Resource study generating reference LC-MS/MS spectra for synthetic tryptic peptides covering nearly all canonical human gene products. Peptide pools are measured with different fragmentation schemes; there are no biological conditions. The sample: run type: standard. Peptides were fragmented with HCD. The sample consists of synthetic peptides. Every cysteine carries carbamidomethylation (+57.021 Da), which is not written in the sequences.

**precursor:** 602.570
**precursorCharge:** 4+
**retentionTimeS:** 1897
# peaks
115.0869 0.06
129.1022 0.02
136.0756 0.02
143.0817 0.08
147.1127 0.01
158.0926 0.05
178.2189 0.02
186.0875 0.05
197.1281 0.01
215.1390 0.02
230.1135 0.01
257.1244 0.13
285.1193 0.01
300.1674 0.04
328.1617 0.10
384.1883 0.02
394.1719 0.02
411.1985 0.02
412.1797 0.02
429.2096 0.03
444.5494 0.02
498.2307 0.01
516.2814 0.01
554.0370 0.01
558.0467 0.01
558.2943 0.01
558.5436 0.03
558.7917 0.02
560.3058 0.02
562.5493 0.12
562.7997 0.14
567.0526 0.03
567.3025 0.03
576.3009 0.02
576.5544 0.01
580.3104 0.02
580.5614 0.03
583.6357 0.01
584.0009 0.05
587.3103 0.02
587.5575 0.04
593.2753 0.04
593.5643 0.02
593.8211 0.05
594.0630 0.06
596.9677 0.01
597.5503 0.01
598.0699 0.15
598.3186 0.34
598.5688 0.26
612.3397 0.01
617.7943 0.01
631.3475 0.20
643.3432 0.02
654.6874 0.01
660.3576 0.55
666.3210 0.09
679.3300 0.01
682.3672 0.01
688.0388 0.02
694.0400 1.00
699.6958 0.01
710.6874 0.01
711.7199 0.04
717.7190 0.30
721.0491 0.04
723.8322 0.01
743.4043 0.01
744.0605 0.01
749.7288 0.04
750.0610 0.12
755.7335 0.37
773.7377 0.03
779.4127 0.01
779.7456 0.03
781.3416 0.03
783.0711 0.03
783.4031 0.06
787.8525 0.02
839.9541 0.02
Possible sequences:
1. AANATSGRPPSIALRQPEATGWR (0.90)
Monoisotopic mass: 2406.2516 Da | Matched intensity: 71% | Measured neutral mass: 2406.251 Da | Order not fixed by the main ion series: P9-R23
Assigned peaks:
a2: 115.0869
b2: 143.0817
y1-NH3: 158.0926
int. AN: 186.0875
int. ATG: 230.1135
b3: 257.1244
a4: 300.1674
b4: 328.1617
b5-H2O: 411.1985
b5-NH3: 412.1797
b5: 429.2096
b6-H2O: 498.2307
y15+++: 560.3058
y21++++: 567.0526
y21++++ isotope: 567.3025
precursor-H2O++++: 598.0699
precursor-NH3++++: 598.3186
precursor-NH3++++ isotope: 598.5688
y16+++: 612.3397
y17+++: 631.3475
y18+++: 660.3576
y19+++: 694.0400
y20+++: 717.7190
y21+++: 755.7335
y22+++: 779.4127
y22+++ isotope: 779.7456
y15++: 839.9541